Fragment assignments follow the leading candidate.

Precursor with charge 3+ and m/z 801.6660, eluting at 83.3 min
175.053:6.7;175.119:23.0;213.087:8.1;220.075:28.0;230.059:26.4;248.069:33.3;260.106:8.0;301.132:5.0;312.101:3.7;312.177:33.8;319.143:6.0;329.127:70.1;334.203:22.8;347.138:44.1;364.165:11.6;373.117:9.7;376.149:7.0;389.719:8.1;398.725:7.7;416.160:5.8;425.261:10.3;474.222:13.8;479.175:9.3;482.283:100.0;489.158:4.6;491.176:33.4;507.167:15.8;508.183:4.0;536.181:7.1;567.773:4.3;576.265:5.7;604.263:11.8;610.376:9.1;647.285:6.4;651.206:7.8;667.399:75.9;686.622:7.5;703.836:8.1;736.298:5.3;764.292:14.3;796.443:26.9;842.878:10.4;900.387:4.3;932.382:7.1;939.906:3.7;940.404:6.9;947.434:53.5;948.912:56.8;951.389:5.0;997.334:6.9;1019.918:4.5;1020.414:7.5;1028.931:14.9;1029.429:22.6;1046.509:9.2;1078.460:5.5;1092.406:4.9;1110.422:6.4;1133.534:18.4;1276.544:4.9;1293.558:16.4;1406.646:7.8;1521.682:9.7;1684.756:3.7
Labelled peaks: 175.119 -> y1 +R | 312.177 -> y2 +H | 425.261 -> y3 +L | 482.283 -> y4 +G | 610.376 -> y5 +K | 667.399 -> y6 +G | 334.203 -> y6^2 | 796.443 -> y7 +E | 398.725 -> y7^2 | 947.434 -> y8 +C(triox) | 474.222 -> y8^2 | 1046.509 -> y9 +V | 1133.534 -> y10 +S | 1293.558 -> y11 +C(cam) | 647.285 -> y11^2 | 1406.646 -> y12 +L | 703.836 -> y12^2 | 1521.682 -> y13 +D | 1684.756 -> y14 +Y | 842.878 -> y14^2 | 900.387 -> y15^2 +D | 948.912 -> y16^2 +P | 1028.931 -> y17^2 +C(cam) | 1078.460 -> y18^2 +V | 248.069 -> b2 +C(cam)S | 347.138 -> b3 +V | 507.167 -> b4 +C(cam) | 997.334 -> b8 | 1110.422 -> b9 +L | 389.719 -> y7-H2O^2 | 1276.544 -> y11-NH3 | 939.906 -> y16-H2O^2 | 940.404 -> y16-NH3^2 | 1019.918 -> y17-H2O^2 | 1020.414 -> y17-NH3^2 | 230.059 -> b2-H2O | 329.127 -> b3-H2O | 489.158 -> b4-H2O | 1092.406 -> b9-H2O | 220.075 -> a2 | 319.143 -> a3 | 479.175 -> a4 | 213.087 -> int. PD | 260.106 -> int. VC(cam) | 373.117 -> int. C(cam)PD | 376.149 -> int. PDY | 491.176 -> int. PDYD | 536.181 -> int. C(cam)PDY | 604.263 -> int. PDYDL | 764.292 -> int. PDYDLC(cam) | 1029.429 -> y17^2 M+1
Best hit: C(cam)SVC(cam)PDYDLC(cam)SVC(triox)EGKGLHR (confidence 0.90)
Monoisotopic mass: 2401.9759 Da
Matched intensity: 92%
From protein: Sequestosome-1 (SQSTM1, Q13501)
Protein positions: 142-161
Protein's organism: Homo sapiens
Precursor neutral mass: 2401.976 Da
Residues whose order the peaks leave open: C1-S2

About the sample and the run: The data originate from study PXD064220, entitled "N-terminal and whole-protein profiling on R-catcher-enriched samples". The sample comes from Homo sapiens. Experimental condition: material: cell line lysate, R-catcher-enriched proteins; treatment: R-catcher pull-down (N-terminal arginylation binder); extract: whole-protein tryptic digest, high-pH RPLC fractionated; fraction: high-pH fraction 07. Proteins were proteolysed with trypsin. Setup: Q Exactive, HCD.